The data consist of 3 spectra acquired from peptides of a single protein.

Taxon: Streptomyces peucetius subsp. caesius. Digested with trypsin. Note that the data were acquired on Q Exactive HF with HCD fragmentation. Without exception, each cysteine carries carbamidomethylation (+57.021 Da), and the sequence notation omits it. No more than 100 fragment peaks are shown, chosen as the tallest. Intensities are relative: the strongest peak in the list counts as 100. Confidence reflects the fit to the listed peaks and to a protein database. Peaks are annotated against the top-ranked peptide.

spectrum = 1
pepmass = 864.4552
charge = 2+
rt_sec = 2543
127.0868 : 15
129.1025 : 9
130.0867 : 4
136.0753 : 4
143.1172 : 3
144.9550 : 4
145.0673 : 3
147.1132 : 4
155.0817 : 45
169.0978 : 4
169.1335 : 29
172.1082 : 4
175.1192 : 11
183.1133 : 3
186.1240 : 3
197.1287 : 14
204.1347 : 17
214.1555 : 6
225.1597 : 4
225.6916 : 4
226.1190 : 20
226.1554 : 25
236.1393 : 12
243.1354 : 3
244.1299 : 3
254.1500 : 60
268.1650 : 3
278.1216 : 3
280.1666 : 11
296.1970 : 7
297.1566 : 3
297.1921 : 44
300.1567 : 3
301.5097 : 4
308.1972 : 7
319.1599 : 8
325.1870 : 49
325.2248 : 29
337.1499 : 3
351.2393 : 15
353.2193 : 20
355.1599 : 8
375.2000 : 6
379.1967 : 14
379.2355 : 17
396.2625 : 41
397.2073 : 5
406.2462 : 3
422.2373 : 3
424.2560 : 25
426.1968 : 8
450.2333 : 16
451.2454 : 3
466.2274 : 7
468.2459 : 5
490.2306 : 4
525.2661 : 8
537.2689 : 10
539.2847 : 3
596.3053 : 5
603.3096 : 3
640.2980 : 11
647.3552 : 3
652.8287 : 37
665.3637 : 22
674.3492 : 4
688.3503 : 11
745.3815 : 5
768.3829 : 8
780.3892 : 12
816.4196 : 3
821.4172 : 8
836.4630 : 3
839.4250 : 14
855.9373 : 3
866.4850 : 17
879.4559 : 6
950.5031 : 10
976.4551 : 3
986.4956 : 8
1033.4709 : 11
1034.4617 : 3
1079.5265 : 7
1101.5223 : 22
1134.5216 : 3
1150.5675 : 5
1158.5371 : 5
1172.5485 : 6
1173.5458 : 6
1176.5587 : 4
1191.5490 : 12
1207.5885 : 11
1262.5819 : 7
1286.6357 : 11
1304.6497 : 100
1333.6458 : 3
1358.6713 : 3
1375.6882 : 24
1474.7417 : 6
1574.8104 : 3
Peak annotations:
m/z 1304.6497: y13
m/z 254.1500: b3
m/z 325.1870: internal VAPG
m/z 155.0817: b2
m/z 396.2625: a5
m/z 652.8287: y13++
m/z 169.1335: internal PV-CO
m/z 325.2248: a4
m/z 424.2560: b5
m/z 226.1554: a3
m/z 1375.6882: y14
m/z 665.3637: y6
m/z 353.2193: b4
m/z 226.1190: internal APG
m/z 204.1347: y2
m/z 127.0868: a2
m/z 197.1287: internal PV
m/z 236.1393: b3-H2O
m/z 780.3892: y7
m/z 688.3503: y14++
m/z 1207.5885: y12
m/z 1286.6357: y13-H2O
m/z 950.5031: y9
m/z 537.2689: y5
m/z 129.1025: y1-H2O
m/z 525.2661: internal PGAEAV
m/z 355.1599: internal PGAE
m/z 319.1599: y3
m/z 426.1968: internal PGAEA
m/z 1079.5265: y10
m/z 296.1970: internal PVV
m/z 466.2274: y4
m/z 1474.7417: y15
m/z 879.4559: y8
m/z 1150.5675: y11
m/z 147.1132: y1
m/z 169.0978: internal AP
m/z 130.0867: y1-NH3
m/z 1358.6713: y14-NH3
m/z 244.1299: internal DK
m/z 186.1240: y2-H2O
m/z 297.1566: internal APGA
m/z 647.3552: y6-H2O
m/z 268.1650: internal VAP
m/z 855.9373: precursor-NH3++
m/z 406.2462: b5-H2O
m/z 300.1567: internal EAV
Assignment: GPVVAPGAEAVDKAFDGK (confidence 0.99)

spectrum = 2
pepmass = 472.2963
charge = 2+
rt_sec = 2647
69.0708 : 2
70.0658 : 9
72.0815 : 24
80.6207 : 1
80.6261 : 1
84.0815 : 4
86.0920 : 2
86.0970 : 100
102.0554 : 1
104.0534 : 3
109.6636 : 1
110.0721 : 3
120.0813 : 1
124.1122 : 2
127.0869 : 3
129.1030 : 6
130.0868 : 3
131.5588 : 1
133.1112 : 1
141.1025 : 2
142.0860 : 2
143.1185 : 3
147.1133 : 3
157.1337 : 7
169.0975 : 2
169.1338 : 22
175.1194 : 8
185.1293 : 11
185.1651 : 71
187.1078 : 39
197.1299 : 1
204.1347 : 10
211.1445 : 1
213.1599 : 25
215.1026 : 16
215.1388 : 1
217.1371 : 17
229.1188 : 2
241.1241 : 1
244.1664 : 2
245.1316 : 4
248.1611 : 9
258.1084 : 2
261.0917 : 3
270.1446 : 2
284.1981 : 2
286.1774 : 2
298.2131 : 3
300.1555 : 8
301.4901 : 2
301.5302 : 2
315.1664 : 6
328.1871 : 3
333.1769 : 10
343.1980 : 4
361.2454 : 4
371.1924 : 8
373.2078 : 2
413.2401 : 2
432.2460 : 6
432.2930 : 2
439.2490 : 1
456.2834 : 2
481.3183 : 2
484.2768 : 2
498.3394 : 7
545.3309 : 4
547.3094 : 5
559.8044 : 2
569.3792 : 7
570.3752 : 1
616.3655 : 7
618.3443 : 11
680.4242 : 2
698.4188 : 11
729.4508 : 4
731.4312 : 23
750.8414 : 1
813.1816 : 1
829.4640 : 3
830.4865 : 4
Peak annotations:
m/z 86.0970: imm(L/I)
m/z 185.1651: a2
m/z 213.1599: b2
m/z 72.0815: imm(V)
m/z 731.4312: y7
m/z 185.1293: internal LA
m/z 618.3443: y6
m/z 248.1611: y2
m/z 371.1924: internal LADA
m/z 300.1555: internal LAD
m/z 157.1337: internal LA-CO
m/z 129.1030: y1-H2O
m/z 547.3094: y5
m/z 361.2454: y3
m/z 84.0815: imm(K-NH3)
m/z 130.0868: y1-NH3
m/z 147.1133: y1
m/z 258.1084: internal ADA
m/z 286.1774: internal ALT
m/z 284.1981: internal VLA
m/z 197.1299: internal LT-H2O
m/z 215.1388: internal LT
Assignment: LVLADALTK (confidence 0.99)
Probably mixed in: IMEAPLLR/2 at m/z 471.78, with y1 175.1194, b2 245.1316, y4 498.3394, y5 569.3792, y6 698.4188, y7 829.4640

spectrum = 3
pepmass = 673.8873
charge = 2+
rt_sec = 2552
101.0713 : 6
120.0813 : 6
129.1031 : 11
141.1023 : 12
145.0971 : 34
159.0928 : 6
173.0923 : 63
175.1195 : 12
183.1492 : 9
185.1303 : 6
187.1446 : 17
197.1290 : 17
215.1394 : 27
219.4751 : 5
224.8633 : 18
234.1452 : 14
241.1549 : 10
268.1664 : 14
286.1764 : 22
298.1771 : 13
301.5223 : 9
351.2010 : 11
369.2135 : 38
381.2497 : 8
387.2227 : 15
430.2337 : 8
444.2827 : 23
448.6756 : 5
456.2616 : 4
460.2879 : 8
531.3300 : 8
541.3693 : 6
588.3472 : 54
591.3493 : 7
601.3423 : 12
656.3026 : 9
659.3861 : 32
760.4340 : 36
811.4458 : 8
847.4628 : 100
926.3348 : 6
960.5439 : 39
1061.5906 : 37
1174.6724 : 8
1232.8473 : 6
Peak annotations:
m/z 847.4628: y9
m/z 173.0923: b2
m/z 588.3472: y6
m/z 960.5439: y10
m/z 369.2135: b4-H2O
m/z 1061.5906: y11
m/z 760.4340: y8
m/z 145.0971: a2
m/z 659.3861: y7
m/z 215.1394: internal LT
m/z 286.1764: b3
m/z 187.1446: internal LT-CO
m/z 197.1290: internal LT-H2O
m/z 387.2227: b4
m/z 268.1664: b3-H2O
m/z 175.1195: y1
m/z 1174.6724: y12
m/z 460.2879: y4
m/z 531.3300: y5
m/z 185.1303: internal AL
Assignment: TALTLSTAGAATLR (confidence 0.99)

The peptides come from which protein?
Probable cytosol aminopeptidase (pepA, A0ABY6I793).

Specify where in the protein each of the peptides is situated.
TALTLSTAGAATLR (2-15), GPVVAPGAEAVDKAFDGK (29-46), LVLADALTK (352-360).

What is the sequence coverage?
covered=41; length=503 residues; coverage=8%